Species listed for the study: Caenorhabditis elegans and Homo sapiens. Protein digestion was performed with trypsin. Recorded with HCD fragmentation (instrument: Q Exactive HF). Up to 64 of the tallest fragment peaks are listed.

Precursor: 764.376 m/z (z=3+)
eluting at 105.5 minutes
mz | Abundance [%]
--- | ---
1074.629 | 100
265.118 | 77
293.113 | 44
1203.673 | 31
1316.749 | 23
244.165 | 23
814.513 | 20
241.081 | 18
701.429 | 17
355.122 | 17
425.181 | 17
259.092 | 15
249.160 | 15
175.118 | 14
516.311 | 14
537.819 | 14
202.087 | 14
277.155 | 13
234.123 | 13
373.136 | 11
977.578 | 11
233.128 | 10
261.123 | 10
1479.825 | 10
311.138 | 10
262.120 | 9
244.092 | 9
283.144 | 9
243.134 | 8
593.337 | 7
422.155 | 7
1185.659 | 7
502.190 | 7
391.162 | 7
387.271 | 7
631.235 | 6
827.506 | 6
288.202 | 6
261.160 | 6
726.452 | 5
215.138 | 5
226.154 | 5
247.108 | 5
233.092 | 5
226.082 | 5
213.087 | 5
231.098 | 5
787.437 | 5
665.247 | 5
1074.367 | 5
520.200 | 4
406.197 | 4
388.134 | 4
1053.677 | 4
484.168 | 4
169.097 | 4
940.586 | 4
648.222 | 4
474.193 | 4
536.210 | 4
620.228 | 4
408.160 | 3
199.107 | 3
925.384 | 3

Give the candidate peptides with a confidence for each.
#1 YEEENFYLEPYLK(cam)EVIR - strong, 90%

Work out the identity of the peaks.
ion	m/z
y1	175.118
y2	288.202
y3	387.271
y4	516.311
y5	701.429
y6	814.513
y7	977.578
y8	1074.629
y8^2	537.819
y9	1203.673
y10	1316.749
y11	1479.825
b2	293.113
b3	422.155
b5	665.247
y9-H2O	1185.659
y9-H2O^2	593.337
a2	265.118
int(LE-CO)	215.138
int(EN-H2O)	226.082
int(EE-CO)	231.098
int(PY-CO)	233.128
int(NF-CO)	234.123
int(EE-H2O)	241.081
int(LE)	243.134
int(EN)	244.092
int(YL-CO)	249.160
int(EE)	259.092
int(PY)	261.123
int(NF)	262.120
int(YL)	277.155
int(FY-CO)	283.144
int(FY)	311.138
int(EEN-H2O)	355.122
int(EEN)	373.136
int(EEE)	388.134
int(ENF)	391.162
int(YLE)	406.197
int(NFY)	425.181
int(EENF)	520.200
int(PYLK(cam)EV)	787.437

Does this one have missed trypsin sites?
None were missed.

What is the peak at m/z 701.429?
It is y5 at m/z 701.429: the last 5 residues (KEVIR), charge 1+.

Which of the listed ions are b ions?
b2, b3 and b5.

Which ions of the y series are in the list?
y1, y2, y3, y4, y5, y6, y7, y8, y9, y10 and y11.